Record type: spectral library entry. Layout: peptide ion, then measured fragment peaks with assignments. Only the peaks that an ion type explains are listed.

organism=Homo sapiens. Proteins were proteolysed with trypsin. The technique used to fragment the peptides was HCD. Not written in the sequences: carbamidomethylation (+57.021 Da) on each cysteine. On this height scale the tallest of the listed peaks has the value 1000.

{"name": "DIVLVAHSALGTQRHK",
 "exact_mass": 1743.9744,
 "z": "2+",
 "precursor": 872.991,
 "peaks": [[110.07, 149, "imm H"], [201.12, 212, "a2"], [213.16, 109, "internal IV"], [229.12, 546, "b2"], [284.17, 61, "y2"], [328.19, 1000, "b3"], [441.27, 614, "b4"], [540.34, 226, "b5"], [611.38, 104, "b6"], [726.40, 205, "y6"], [748.44, 110, "b7"], [839.49, 103, "y7"], [906.51, 71, "b9"], [910.52, 248, "y8"], [997.56, 598, "y9"], [1134.61, 618, "y10"], [1205.65, 913, "y11"], [1304.72, 395, "y12"], [1417.80, 184, "y13"]]}
Est. probability: 0.99